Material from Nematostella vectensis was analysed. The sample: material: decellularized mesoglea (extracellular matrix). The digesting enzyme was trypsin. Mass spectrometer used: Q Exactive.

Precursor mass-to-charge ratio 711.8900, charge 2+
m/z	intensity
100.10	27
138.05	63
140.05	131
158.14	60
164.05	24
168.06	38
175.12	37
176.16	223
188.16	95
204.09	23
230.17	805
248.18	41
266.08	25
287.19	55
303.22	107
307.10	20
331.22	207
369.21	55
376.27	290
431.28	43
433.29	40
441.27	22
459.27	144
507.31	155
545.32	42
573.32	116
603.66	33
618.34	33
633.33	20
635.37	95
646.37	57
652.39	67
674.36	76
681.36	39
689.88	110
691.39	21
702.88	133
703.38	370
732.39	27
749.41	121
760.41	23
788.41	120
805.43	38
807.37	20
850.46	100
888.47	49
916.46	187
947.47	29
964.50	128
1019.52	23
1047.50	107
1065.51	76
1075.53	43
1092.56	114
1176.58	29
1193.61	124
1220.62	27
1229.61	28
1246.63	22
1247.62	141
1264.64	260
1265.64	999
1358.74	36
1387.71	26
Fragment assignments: 376.27 y1 +K[TMT6plex], 507.31 y2 +M, 635.37 y3 +Q, 749.41 y4 +N, 850.46 y5 +T, 964.50 y6 +N, 1092.56 y7 +Q, 331.22 b1 +[TMT6plex]-T, 459.27 b2 +Q, 573.32 b3 +N, 674.36 b4 +T, 788.41 b5 +N, 916.46 b6 +Q, 1047.50 b7 +M, 618.34 y3-NH3, 732.39 y4-NH3, 947.47 y6-NH3, 1075.53 y7-NH3, 441.27 b2-H2O, 303.22 a1, 431.28 a2, 545.32 a3, 646.37 a4, 760.41 a5, 888.47 a6, 702.88 precursor-H2O 2+, 703.38 precursor-NH3 2+, 230.17 whole tag
Assignment: [TMT6plex]-TQNTNQMK[TMT6plex]
Confidence: high
Formula: C53[13C]8H105N15[15N]2O19S
Calculated mass: 1421.7702 Da